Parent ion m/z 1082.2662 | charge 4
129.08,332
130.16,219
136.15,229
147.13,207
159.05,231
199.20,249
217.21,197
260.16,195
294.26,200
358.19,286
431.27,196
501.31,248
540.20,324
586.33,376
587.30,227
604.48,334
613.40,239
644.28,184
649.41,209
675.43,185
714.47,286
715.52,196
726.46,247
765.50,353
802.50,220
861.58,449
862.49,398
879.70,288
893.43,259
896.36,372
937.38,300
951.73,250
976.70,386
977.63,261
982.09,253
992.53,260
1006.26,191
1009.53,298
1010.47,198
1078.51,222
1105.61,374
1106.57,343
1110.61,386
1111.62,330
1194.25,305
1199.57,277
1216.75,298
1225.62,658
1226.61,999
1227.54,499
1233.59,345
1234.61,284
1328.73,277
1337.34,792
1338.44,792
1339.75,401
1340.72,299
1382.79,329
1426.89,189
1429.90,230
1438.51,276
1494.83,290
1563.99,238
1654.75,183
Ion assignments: y1 147.13, y2 260.16, y4 501.31, y6 765.50, b7 896.36, b8 1009.53, b10 1225.62, b10++ 613.40, b12++ 726.46, y7-NH3 861.58, b9-H2O 1078.51, a1 or y1-H2O 129.08, y8 or b8-NH3 992.53, Y immonium 136.15, b8 iso1 1010.47
Candidate sequences:
* RGYFNEELSEILSDPSDDTKGFFDPNTEENLTYLQLK isolated at M+1: tentative, 55%
* RGYFNEELSEILSDPSDDTKGFFDPN(+0.98)TEENLTYLQLK: doubtful, 15%
* RGYFNEELSEILSDPSDDTKGFFDPNTEEN(+0.98)LTYLQLK: doubtful, 10%
* anything else: doubtful, 20%
Observed mass: 4325.036 Da (M+1 peak)

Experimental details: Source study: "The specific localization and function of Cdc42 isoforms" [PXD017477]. Derived from Homo sapiens. Experimental condition: strain: HEK; material: cell lysate; extract: GFP-Trap immunoprecipitation, on-bead trypsin/LysC digest; time: 2 days after transfection. The digest was prepared with trypsin. Fragment spectra were generated by HCD and measured on Orbitrap Fusion. Fragments were measured at unit resolution, so match them within 0.5 m/z.